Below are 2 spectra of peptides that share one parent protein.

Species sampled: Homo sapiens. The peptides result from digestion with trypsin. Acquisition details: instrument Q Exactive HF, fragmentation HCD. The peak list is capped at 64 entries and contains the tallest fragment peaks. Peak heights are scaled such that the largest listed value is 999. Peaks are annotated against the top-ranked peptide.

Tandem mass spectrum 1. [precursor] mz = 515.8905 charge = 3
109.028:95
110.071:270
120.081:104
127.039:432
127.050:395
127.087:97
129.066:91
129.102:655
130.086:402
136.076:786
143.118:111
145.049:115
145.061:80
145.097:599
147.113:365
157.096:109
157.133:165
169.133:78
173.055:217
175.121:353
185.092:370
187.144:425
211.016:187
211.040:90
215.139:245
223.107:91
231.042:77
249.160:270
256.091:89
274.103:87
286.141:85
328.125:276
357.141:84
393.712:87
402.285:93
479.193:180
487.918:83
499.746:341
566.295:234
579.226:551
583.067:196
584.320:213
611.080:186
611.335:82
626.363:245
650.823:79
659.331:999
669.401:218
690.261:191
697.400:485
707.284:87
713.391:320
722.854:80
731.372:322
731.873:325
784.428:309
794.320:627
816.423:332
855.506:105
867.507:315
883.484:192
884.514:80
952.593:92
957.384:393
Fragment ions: 110.071 -> imm(H); 127.050 -> y2-H2O(2+); 136.076 -> imm(Y); 145.061 -> a2; 173.055 -> b2; 256.091 -> b3-H2O; 274.103 -> b3; 328.125 -> y3; 357.141 -> b4-H2O; 479.193 -> y9(2+); 579.226 -> y6; 690.261 -> y7-NH3; 707.284 -> y7; 794.320 -> y8; 957.384 -> y9
Suggested sequence: GDTTTLYSQGGHGHD, 99%

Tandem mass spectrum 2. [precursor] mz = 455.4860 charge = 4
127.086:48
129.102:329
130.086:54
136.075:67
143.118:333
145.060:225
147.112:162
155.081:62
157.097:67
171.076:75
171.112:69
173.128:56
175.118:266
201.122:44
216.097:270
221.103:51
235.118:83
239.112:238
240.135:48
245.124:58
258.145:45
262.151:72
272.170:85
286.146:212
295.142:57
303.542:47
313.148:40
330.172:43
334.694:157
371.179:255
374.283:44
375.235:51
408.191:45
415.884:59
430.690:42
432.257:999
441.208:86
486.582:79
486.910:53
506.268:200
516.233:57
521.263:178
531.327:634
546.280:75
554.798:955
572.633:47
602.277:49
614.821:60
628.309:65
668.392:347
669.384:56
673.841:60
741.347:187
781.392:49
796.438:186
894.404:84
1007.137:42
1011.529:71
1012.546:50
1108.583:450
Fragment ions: 129.102 -> VG-CO internal; 143.118 -> GL-CO internal; 145.060 -> b2; 157.097 -> VG internal; 171.112 -> GL internal; 173.128 -> LS-CO internal; 175.118 -> y1; 201.122 -> LS internal; 216.097 -> SQ internal; 221.103 -> TH-H2O internal; 235.118 -> HP internal; 239.112 -> TH internal; 240.135 -> b3-H2O; 245.124 -> y2-NH3; 258.145 -> b3; 262.151 -> y2; 295.142 -> PSQ-H2O internal; 313.148 -> PSQ internal; 334.694 -> y6(2+); 375.235 -> y3; 415.884 -> y11(3+); 432.257 -> y4; 441.208 -> PSQQ internal; 506.268 -> y9(2+); 521.263 -> y14(3+); 531.327 -> y5; 546.280 -> y10-NH3(2+); 554.798 -> y10(2+); 614.821 -> y11-NH3(2+); 668.392 -> y6; 673.841 -> y12(2+); 781.392 -> y14(2+); 796.438 -> y7; 1011.529 -> y9; 1108.583 -> y10
Suggested sequence: SGLSQTHPSQQHVGLSR, 99%

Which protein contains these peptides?
Latent-transforming growth factor beta-binding protein 2 (LTBP2, Q14767).